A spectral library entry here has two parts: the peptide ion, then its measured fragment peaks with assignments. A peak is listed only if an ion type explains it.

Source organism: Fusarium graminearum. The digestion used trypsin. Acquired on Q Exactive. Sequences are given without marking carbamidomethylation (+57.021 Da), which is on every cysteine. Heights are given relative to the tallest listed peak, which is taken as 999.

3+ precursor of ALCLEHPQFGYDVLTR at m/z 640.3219
133.044   161 <imm(C(cam))>
136.076   305 <imm(Y)>
157.134   639 <a2+>
175.120   169 <y1+>
185.129   145 <b2+>
187.108   195 <internal-DV-CO>
215.103   169 <internal-DV>
226.119   75 <internal-PQ>
235.119   51 <internal-HP>
246.127   139 <internal-LC-CO>
249.099   68 <internal-EH-H2O>
267.109   136 <internal-EH>
274.122   95 <internal-LC>
328.188   75 <internal-DVL>
345.161   77 <b3+>
380.194   74 <internal-LEH>
389.251   104 <y3+>
403.166   122 <internal-CLE>
488.320   304 <y4+>
540.225   212 <internal-CLEH>
598.312   147 <y10++>
603.349   142 <y5+>
657.833   120 <y11-H2O++>
666.841   115 <y11++>
708.303   62 <internal-PQFGYD>
766.410   51 <y6+>
787.906   124 <y13++>
823.432   214 <y7+>
858.911   47 <y14-H2O++>
859.406   130 <y14-NH3++>
867.919   579 <y14++>
924.461   48 <y15++>
970.500   254 <y8+>
1081.540   63 <y9-NH3+>
1098.571   79 <y9+>
1195.614   999 <y10+>
1332.686   48 <y11+>
1461.703   51 <y12+>
ID confidence: 99%

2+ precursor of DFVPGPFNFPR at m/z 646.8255
120.081   69 <imm(F)>
127.087   51 <internal-PG-CO>
155.082   105 <internal-PG>
175.119   28 <y1+>
217.134   45 <internal-PF-CO>
235.108   671 <a2+>
245.129   33 <internal-PF>
252.134   12 <internal-PGP>
255.146   22 <y2-NH3+>
263.103   550 <b2+>
272.173   88 <y2+>
359.173   20 <internal-PFN>
362.173   25 <b3+>
389.207   222 <y6++>
399.205   18 <internal-PGPF>
416.191   14 <internal-GPFN>
417.716   48 <y7++>
419.242   57 <y3+>
466.244   365 <y8++>
513.248   20 <internal-PGPFN>
515.776   11 <y9++>
533.285   93 <y4+>
660.317   29 <internal-PGPFNF>
680.352   91 <y5+>
777.407   151 <y6+>
834.427   315 <y7+>
914.455   49 <y8-NH3+>
931.480   999 <y8+>
ID confidence: 99%

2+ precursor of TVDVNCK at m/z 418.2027
72.082   155 <imm(V)>
74.061   139 <a1+>
84.082   84 <imm(K-NH3)>
87.056   104 <imm(N)>
88.040   59 <imm(D)>
129.103   112 <y1-H2O+>
130.087   26 <y1-NH3+>
133.043   43 <imm(C(cam))>
147.114   56 <y1+>
173.129   999 <a2+>
187.109   40 <internal-VD-CO>
201.124   122 <b2+>
215.104   43 <internal-VD>
247.087   29 <internal-NC-CO>
275.082   52 <internal-NC>
290.119   14 <y2-NH3+>
307.145   164 <y2+>
316.152   21 <b3+>
329.148   45 <internal-DVN>
404.163   41 <y3-NH3+>
421.187   107 <y3+>
489.177   19 <internal-DVNC>
520.255   61 <y4+>
618.258   19 <y5-NH3+>
635.284   195 <y5+>
ID confidence: 99%